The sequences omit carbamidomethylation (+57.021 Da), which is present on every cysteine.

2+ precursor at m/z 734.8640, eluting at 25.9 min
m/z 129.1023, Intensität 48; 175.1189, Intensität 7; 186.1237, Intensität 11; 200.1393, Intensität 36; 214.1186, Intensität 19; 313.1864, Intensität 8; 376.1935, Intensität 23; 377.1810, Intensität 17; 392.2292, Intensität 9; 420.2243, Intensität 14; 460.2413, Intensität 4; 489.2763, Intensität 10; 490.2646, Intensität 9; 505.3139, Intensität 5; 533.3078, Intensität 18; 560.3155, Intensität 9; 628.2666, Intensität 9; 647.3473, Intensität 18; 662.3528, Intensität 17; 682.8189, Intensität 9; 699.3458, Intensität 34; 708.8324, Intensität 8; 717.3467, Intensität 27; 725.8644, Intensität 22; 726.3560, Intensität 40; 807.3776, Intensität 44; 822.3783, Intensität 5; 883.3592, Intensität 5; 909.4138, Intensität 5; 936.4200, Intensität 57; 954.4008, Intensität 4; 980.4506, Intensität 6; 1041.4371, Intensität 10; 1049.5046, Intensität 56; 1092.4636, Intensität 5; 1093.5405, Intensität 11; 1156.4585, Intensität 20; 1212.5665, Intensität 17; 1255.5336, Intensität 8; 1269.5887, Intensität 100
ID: AKGYLECSALSNR - 0.99
Modified residues: only the fixed ones; Chemical formula: C61H101N19O21S; Theoretical neutral mass: 1467.7140 Da; Residues whose order the peaks leave open: S11-N12
Marked peaks: y1 175.1189 | y3 376.1935 | y4 489.2763 | y5 560.3155 | y6 647.3473 | y7 807.3776 | y8 936.4200 | y9 1049.5046 | y10 1212.5665 | y11 1269.5887 | y12++ 699.3458 | b2 200.1393 | b4 420.2243 | b5 533.3078 | b6 662.3528 | b7 822.3783 | b8 909.4138 | b9 980.4506 | b10 1093.5405 | a4 392.2292 | a5 505.3139 | precursor-H2O++ 725.8644 | precursor-NH3++ 726.3560 | internal-KG 186.1237

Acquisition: Sample conditions: run type: standard. Precursors were fragmented using HCD. These are synthetic peptides, not a digest.